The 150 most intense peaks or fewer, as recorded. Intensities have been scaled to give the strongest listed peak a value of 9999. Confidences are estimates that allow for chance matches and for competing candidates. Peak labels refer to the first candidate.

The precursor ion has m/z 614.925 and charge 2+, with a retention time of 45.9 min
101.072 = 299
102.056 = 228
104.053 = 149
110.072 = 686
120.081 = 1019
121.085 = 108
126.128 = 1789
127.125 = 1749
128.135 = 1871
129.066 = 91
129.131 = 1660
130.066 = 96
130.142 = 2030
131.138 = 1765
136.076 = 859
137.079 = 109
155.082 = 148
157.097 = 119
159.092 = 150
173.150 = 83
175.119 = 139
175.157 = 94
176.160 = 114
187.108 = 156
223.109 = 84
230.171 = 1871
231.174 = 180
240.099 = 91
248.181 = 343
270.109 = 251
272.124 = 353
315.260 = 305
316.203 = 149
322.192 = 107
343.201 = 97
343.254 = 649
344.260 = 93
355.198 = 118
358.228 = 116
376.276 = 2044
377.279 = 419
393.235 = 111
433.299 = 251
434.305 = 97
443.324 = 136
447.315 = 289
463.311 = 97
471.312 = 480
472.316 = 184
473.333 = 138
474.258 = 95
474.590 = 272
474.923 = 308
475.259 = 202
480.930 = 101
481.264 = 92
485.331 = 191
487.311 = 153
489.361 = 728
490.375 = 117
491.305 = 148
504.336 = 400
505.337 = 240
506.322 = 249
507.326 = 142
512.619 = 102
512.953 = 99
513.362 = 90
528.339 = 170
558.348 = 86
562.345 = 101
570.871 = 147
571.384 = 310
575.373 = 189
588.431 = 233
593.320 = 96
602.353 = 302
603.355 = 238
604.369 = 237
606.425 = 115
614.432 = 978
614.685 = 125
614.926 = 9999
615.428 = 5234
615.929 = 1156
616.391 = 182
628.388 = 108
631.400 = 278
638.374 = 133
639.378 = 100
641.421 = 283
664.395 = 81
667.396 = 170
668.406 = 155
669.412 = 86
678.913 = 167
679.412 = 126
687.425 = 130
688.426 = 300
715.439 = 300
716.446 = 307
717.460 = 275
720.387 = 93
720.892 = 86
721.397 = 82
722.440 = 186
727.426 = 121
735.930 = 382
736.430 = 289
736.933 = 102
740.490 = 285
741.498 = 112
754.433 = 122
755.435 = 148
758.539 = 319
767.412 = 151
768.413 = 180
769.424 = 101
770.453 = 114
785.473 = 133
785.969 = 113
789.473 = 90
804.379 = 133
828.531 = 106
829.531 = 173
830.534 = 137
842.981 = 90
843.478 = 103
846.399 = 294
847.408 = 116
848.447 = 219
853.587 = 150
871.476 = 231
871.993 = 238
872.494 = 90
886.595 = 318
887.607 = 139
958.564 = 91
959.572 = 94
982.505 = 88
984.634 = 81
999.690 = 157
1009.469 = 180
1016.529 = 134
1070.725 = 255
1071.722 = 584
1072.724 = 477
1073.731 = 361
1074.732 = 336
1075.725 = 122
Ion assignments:
p^2 614.926
p^2 M+1 615.428
y1 376.276
tag reporter 130.142
tag reporter 128.135
tag ion 230.171
tag reporter 126.128
tag reporter 131.138
tag reporter 127.125
tag reporter 129.131
p^2 M+2 615.929
y2 489.361
b1 343.254
b2 471.312
y1 M+1 377.279
y5 758.539
y6 886.595
a1 315.260
immonium Q 101.072
b5 740.490
b4 641.421
y3 588.431
b2 M+1 472.316
tag ion M+1 231.174
b3 528.339
b6 853.587
a2 443.324
b5 M+1 741.498
b1 M+1 344.260
Ranked matches:
- [+229.1629]-LQGLVLK[+229.1629] [secure]
Calculated monoisotopic mass: 1227.8320 Da; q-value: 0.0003; Protein: Serine/threonine-protein kinase Nek9 (Nek9, A0A8I6AQL7); Location: 899-905; Taxon: Rattus norvegicus; Precursor neutral mass: 1227.835 Da; Stretches of unproven order: none
Likely co-fragmented peptide: [+229.1629]-QIMLLEQSYQK[+229.1629] (3+, m/z 613.69): y2 504.336, b3 602.353, y3 667.396, b4 715.439, y4 754.433

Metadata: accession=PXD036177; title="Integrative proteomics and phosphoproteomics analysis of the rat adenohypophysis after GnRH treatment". The biological source of the sample is Rattus norvegicus. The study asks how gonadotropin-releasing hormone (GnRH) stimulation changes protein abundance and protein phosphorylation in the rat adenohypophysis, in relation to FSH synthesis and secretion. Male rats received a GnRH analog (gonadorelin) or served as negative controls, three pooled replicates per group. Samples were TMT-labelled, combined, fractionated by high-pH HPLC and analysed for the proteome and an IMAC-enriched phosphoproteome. Sample conditions: material: adenohypophysis; multiplexed conditions: negative control and GnRH (gonadorelin) treated. The enzyme used for digestion was trypsin. Acquisition: HCD on Q Exactive HF.